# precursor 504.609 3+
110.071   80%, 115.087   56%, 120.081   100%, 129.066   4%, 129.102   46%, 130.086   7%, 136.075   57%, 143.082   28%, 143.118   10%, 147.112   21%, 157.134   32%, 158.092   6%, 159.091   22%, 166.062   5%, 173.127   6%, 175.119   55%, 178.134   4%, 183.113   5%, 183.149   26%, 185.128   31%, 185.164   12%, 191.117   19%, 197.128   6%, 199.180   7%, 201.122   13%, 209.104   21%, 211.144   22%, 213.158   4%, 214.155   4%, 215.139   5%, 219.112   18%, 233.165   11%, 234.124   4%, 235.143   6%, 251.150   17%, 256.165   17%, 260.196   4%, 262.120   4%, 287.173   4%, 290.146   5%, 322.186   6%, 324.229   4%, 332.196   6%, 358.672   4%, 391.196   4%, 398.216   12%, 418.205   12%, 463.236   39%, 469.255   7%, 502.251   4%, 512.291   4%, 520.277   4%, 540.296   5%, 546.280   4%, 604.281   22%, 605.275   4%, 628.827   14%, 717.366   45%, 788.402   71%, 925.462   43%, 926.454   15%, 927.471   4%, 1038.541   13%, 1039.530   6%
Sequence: AAIAFLHALWQDR, probability 99%
PTMs: none
Calculated monoisotopic mass: 1510.8045 Da
Intensity explained: 69%
Source protein: Nucleoporin NUP188 (NUP188, Q5SRE5)
Position in protein: 983-995
Precursor neutral mass: 1510.805 Da
Order not shown by the fragments: A4-F5
Interpreted peaks: 175.119 [y1 +R], 290.146 [y2 +D], 418.205 [y3 +Q], 604.281 [y4 +W], 717.366 [y5 +L], 788.402 [y6 +A], 925.462 [y7 +H], 463.236 [y7++], 1038.541 [y8 +L], 628.827 [y10++ +AF], 143.082 [b2 +AA], 256.165 [b3 +I], 158.092 [y1-NH3], 115.087 [a2], 157.134 [internal-AI-CO], 185.128 [internal-AI], 191.117 [internal-AF-CO], 209.104 [internal-HA], 219.112 [internal-AF], 251.150 [internal-LH], 322.186 [internal-LHA], 332.196 [internal-IAF], 398.216 [internal-FLH], 469.255 [internal-AFLH], 110.071 [H immonium], 120.081 [F immonium], 159.091 [W immonium]

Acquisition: This one is from Homo sapiens. Conditions of this sample: strain: UM-UC-3; material: cultured cells; genotype: HDAC5 overexpression (lentiviral); health: urothelial carcinoma; medium: DMEM GlutaMAX with 10% fetal calf serum. Digestion enzyme: trypsin. MS/MS on Q Exactive, fragmentation by HCD.